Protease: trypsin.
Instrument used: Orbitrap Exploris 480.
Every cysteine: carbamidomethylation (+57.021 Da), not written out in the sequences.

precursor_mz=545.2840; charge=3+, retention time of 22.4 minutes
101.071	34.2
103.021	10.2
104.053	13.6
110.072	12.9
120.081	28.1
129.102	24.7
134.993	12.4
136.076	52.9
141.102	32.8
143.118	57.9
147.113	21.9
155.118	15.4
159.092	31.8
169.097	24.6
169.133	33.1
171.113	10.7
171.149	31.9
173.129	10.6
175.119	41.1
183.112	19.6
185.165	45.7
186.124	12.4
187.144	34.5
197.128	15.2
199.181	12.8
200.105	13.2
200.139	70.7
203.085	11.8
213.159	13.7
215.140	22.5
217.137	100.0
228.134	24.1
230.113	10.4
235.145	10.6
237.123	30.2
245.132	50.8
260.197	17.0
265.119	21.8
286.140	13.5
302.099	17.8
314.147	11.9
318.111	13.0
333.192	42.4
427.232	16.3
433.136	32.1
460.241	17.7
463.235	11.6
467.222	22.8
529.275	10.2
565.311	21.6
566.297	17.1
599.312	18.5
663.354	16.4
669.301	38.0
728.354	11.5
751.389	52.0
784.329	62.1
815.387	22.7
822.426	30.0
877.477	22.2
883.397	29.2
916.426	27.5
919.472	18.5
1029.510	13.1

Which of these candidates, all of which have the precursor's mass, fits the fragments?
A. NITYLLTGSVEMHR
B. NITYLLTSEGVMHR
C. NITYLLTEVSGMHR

B; NITYLLTSEGVMHR.

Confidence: almost certain
Peaks accounted for:
y1 +R: 175.119
y5: 599.312
y6 +E: 728.354
y7 +S: 815.387
y8 +T: 916.426
y9 +L: 1029.510
b2 +NI: 228.134
y13-18(2+): 751.389
a2: 200.139
internal EGV: 286.140
immonium M: 104.053
immonium H: 110.072
immonium Y: 136.076